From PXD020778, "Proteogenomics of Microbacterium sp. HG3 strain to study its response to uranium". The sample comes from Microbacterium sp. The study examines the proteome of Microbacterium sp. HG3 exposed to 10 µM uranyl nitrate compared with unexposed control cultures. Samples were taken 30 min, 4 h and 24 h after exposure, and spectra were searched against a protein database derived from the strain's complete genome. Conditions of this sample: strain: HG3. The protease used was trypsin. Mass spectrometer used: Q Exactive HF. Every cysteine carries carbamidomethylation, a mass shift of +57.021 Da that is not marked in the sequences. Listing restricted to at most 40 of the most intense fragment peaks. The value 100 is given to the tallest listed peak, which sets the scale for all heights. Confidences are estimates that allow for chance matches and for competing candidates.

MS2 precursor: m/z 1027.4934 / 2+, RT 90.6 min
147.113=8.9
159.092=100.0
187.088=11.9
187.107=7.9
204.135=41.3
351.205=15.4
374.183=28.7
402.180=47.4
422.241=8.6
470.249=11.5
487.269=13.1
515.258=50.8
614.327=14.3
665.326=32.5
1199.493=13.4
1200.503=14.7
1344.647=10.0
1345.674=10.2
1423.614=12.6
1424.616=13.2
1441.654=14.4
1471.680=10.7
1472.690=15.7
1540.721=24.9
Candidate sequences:
1. SGAWLVQLTM[Oxidation]NGDGADAFGK, 0.90
Formula: C89H136N24O30S
Calculated mass: 2052.9575 Da
Mass error: +7.2 ppm
Intensity explained: 79%
Cleavages seen: 9 of 19
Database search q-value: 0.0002
Residues whose order the peaks leave open: S1-W4, Q7-L8, T9-D13, G14-D16
Fragment matches:
147.113: y1
159.092: imm(W)
187.107: y2-17
204.135: y2
351.205: y3
374.183: a4
402.180: b4
422.241: y4
487.269: a5
515.258: b5
614.327: b6
665.326: y7
1199.493: y12
1200.503: y12+i
1423.614: y14-17
1424.616: y14-17+i